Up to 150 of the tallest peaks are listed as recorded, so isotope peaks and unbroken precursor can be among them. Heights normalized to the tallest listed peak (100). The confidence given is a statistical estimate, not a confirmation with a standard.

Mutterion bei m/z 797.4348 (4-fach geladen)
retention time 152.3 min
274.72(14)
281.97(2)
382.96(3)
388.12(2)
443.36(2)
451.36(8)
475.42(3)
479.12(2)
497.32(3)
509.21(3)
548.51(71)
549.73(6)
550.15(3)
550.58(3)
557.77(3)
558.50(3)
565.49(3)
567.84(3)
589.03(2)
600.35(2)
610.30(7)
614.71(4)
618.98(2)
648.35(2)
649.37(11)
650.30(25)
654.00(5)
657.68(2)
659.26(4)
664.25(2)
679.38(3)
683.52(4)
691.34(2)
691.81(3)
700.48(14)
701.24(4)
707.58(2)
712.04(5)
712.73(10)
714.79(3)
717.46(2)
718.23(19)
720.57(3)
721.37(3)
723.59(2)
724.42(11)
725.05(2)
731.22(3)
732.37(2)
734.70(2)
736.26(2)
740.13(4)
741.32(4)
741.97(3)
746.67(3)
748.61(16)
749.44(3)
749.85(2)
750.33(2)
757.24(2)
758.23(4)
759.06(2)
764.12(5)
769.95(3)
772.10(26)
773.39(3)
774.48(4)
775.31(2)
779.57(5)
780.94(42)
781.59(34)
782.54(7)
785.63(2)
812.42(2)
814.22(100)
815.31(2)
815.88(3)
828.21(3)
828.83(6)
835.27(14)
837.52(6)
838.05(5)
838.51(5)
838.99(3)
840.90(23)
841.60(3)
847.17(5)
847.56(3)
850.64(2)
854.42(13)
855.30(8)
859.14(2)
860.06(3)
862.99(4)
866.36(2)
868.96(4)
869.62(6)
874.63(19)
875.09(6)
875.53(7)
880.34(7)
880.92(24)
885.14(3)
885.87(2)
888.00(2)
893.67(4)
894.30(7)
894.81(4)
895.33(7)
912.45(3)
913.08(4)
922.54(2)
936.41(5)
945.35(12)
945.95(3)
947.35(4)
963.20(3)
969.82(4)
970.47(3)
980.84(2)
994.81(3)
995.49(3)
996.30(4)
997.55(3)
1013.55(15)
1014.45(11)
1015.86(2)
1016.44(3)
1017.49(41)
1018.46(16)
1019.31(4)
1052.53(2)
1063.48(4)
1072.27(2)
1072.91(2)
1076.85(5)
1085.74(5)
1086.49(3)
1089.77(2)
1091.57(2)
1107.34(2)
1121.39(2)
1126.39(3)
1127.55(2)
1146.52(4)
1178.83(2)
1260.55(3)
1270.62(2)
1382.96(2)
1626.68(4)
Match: (tmtpro)-WSYLYPLATNIPNTGFFTFTPK(tmtpro), probability 0.90
Chemical formula: C143[13C]14H226N28[15N]4O38 | Theoretical neutral mass: 3185.7087 Da | Explained intensity: 40% | Cleavages seen: 9 of 21 | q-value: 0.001 | Order not fixed by the main ion series: W1-Y3, P6-A8, N10-I11, P12-F19
What each peak is:
mz,ion
274.72,y2++
451.36,y1
548.51,y2
649.37,y3
650.30,b8++
700.48,b9++
741.32,b3
772.10,y11-H2O++
780.94,y11++
814.22,b11++
854.42,b4
855.30,b4 iso1
945.35,y14++
1017.49,b5
1018.46,b5 iso1

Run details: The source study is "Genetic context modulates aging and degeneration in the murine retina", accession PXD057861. The specimen is from Mus musculus. Proteomics part of a multi-omics study of retinal aging across nine genetically diverse mouse strains (C57BL/6J, 129S1/SvImJ, NZO/HlLtJ, WSB/EiJ, CAST/EiJ, PWK/PhJ, NOD/ShiLtJ, A/J, BALB/cJ) at 4, 12 and 18+ months in both sexes. Retinal samples were randomized into TMTpro 16-plex multiplexes with a pooled carrier channel, so each run mixes strains and ages. The sample: material: retina; mixed conditions: nine mouse strains at 4, 12 and 18 months, both sexes, plus pooled carrier channel. Peptides were generated by digestion with trypsin. The mass spectrometer used was Orbitrap Eclipse, with CID as the fragmentation method. Fragment tolerance: 0.5 m/z.